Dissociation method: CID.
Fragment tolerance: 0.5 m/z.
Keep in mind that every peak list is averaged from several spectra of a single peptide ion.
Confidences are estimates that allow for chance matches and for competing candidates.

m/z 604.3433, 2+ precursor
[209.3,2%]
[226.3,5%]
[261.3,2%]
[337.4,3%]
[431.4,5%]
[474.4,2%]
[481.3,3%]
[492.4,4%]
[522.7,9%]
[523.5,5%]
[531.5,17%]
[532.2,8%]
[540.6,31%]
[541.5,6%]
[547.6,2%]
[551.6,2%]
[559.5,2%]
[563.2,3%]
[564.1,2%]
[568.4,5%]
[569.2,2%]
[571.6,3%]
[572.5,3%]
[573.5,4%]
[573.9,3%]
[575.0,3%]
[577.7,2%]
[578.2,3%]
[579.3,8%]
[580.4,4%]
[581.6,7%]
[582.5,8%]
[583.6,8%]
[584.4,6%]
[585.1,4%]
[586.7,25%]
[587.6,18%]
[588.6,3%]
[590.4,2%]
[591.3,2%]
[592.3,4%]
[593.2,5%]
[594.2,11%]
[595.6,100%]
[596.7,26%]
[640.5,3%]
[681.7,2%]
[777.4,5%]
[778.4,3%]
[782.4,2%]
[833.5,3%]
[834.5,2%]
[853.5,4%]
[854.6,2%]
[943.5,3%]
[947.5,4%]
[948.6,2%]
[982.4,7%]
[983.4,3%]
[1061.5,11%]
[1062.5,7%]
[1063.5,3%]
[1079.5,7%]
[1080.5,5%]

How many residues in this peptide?
Residues: 11.

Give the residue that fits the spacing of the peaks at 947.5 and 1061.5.
Taking the difference yields 114.0, in agreement with asparagine (N), residue mass 114.0.

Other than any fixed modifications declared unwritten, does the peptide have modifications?
Nope.

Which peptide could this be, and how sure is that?
KPEATLHGLNK
Certainty: 99%

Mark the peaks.
* 226.3 = b2
* 261.3 = y2
* 431.4 = y4
* 531.5 = b10^2 or y10-H2O^2
* 540.6 = y10^2
* 568.4 = y5
* 595.6 = prec-H2O^2
* 640.5 = b6
* 777.4 = b7
* 778.4 = b7+i
* 853.5 = y8
* 854.6 = y8+i
* 947.5 = b9
* 948.6 = b9+i
* 982.4 = y9
* 983.4 = y9+i
* 1061.5 = b10
* 1079.5 = y10
* 1080.5 = y10+i

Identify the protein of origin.
ATP-binding cassette sub-family C member 2 (Abcc2, Q63120), residues 266 to 276.

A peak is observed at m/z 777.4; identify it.
At m/z 777.4: b7, corresponding to the first 7 residues (KPEATLH), charge 1+.

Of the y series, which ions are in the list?
y2, y4, y5, y8, y9 and y10.